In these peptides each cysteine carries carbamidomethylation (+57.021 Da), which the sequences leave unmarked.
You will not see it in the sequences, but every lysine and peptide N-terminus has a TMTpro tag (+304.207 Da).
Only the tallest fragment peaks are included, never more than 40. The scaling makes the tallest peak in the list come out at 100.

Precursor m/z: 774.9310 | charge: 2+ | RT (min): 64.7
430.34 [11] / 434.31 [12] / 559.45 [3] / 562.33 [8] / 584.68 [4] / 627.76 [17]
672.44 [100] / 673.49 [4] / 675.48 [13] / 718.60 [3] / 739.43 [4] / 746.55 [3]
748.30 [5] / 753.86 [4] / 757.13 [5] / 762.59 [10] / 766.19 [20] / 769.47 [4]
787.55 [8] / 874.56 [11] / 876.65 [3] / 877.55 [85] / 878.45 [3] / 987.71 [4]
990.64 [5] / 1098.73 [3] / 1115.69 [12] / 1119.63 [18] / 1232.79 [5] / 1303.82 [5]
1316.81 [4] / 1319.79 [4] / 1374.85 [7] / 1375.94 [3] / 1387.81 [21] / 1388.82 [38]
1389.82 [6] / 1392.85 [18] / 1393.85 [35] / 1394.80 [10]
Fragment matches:
430.34: y(4)
559.45: y(5) +E
672.44: y(6) +L
787.55: y(7) +D
874.56: y(8) +S
987.71: y(9) +L
1115.69: y(10) +Q
434.31: b(1) +E
562.33: b(2) +Q
675.48: b(3) +L
762.59: b(4) +S
877.55: b(5) +D
990.64: b(6) +L
1119.63: b(7) +E
1232.79: b(8) +I
1303.82: b(9) +A
1374.85: b(10) +A
769.47: y(7)-H2O
1098.73: y(10)-NH3
766.19: prec-H2O(2+)
673.49: y(6) M+1
878.45: b(5) M+1
1375.94: b(10) M+1
Proposed peptide: EQLSDLEIAAR
How sure: 0.99
Modifications: only the fixed ones | Elemental formula: C60[13C]7H114N16[15N]2O23 | Explained intensity: 66% | Protein match: ATP-dependent Clp protease proteolytic subunit (clpP, A0A5P2AVM7) | Taxon: Streptomyces venezuelae | Precursor neutral mass: 1547.847 Da

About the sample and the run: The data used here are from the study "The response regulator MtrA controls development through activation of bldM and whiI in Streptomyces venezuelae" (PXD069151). The sample analysed here came from Streptomyces venezuelae. The sample: strain: NRRL B-65442; material: mycelium from agar colonies; time: 5 days; mixed channels: wild type and mtrA deletion, each on MYM agar and R2YE agar; genome: NZ_CP018074.1. The enzyme used for digestion was trypsin. Note that the data were acquired on Orbitrap Eclipse with CID fragmentation. Low-resolution MS/MS; allow 0.5 m/z on fragment masses.